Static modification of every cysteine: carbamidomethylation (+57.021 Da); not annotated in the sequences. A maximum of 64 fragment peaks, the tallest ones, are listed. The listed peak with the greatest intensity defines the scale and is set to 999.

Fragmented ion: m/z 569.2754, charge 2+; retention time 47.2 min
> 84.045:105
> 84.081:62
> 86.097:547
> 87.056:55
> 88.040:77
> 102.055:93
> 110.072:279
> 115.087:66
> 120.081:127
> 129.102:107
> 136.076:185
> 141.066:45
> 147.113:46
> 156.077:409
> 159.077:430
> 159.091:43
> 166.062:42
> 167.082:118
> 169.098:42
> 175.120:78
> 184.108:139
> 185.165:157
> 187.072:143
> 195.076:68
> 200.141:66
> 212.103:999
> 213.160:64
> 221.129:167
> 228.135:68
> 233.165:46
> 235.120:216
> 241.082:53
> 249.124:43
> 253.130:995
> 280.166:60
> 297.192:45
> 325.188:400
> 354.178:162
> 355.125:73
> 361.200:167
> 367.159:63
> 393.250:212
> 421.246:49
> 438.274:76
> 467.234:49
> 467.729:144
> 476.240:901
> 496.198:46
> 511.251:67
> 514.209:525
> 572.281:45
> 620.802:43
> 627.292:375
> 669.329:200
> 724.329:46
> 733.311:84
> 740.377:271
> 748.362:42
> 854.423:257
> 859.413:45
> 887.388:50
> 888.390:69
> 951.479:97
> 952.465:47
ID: DAPNLICTPH (firm)
Mods: only the fixed ones
Molecular formula: C48H76N14O16S
Error: +6.9 ppm
Matched intensity: 72%
Bonds covered: 8 of 9
Measured neutral mass: 1136.536 Da
Stretches of unproven order: D1-A2
Fragment assignments: y1+ 156.08, y2+ 253.13, y3+ 354.18, y4+ 514.21, y5+ 627.29, y6+ 740.38, y7+ 854.42, y8+ 951.48, y8++ 476.24, b2+ 187.07, b5+ 511.25, y2-H2O+ 235.12, y4-H2O+ 496.20, y8-H2O++ 467.23, y8-NH3++ 467.73, a1+ 88.04, a2+ 159.08, int(AP) 169.10, int(PN-CO) 184.11, int(NL-CO) 200.14, int(PN) 212.10, int(NL) 228.14, int(PNL) 325.19, int(PNLI) 438.27, imm(L/I) 86.10, imm(N) 87.06, imm(H) 110.07

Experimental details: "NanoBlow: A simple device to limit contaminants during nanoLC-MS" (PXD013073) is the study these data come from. The sample derives from Mus musculus. The proteins had been digested by trypsin. Instrument = Q Exactive; fragmentation = HCD.